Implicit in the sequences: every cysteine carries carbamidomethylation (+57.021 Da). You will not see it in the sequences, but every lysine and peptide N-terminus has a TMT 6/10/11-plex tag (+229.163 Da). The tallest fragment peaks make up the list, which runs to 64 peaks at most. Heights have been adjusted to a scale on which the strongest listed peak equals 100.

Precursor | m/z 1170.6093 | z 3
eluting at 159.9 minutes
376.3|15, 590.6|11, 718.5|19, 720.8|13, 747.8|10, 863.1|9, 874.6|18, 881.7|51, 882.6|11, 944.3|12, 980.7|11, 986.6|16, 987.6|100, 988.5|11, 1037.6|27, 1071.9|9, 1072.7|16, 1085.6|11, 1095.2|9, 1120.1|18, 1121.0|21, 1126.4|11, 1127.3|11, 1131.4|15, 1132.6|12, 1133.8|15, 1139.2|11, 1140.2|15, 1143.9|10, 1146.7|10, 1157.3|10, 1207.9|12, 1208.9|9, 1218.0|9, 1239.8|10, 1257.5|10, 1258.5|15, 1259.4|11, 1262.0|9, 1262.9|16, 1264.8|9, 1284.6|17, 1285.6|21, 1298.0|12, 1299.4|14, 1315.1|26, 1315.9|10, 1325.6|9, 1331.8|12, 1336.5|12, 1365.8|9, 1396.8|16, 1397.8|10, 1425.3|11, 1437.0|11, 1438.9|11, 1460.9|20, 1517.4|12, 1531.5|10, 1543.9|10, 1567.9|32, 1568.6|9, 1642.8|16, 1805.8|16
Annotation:
y1 376.3
y3 590.6
y5 718.5
y6 881.7
y7 980.7
y8 1037.6
y10 1239.8
y12 1438.9
b6 874.6
b7 987.6
b10 1285.6
b24++ 1315.1
b25++ 1396.8
b26++ 1425.3
b27++ 1460.9
b28++ 1517.4
b29++ 1567.9
b11-NH3 1365.8
b20-H2O++ 1127.3
y6 isotope 882.6
b7 isotope 988.5
Candidate peptides:
1) DSN[Deamidated]TILLPSNPGDVTSMVAQAMGVYGALTK: favoured

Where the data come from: Sample origin: Homo sapiens. The digest was prepared with trypsin. Mass spectrometer: Orbitrap Fusion Lumos. Fragmentation method: CID. Fragment tolerance: 0.5 m/z.